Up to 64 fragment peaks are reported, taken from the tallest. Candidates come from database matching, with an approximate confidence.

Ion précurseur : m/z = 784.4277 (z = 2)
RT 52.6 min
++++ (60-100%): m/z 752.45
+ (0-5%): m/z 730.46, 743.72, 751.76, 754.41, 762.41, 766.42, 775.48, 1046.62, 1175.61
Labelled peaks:
775.48  prec-H2O^2+
1046.62  b6
Interpretation: [+229.1629]-GTTAK[+229.1629]EEM[+15.9949]AR - 60%
Neutral mass: 1566.841 Da

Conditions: Taxon: Rattus norvegicus. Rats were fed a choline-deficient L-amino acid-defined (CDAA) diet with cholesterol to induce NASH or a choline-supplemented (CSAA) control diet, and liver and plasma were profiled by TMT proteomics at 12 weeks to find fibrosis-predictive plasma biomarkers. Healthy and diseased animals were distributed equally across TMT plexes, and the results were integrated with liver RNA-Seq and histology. Proteins were cut into peptides with trypsin. Acquisition details: instrument Orbitrap Fusion Lumos, fragmentation CID. Fragment m/z values are accurate only to about 0.5.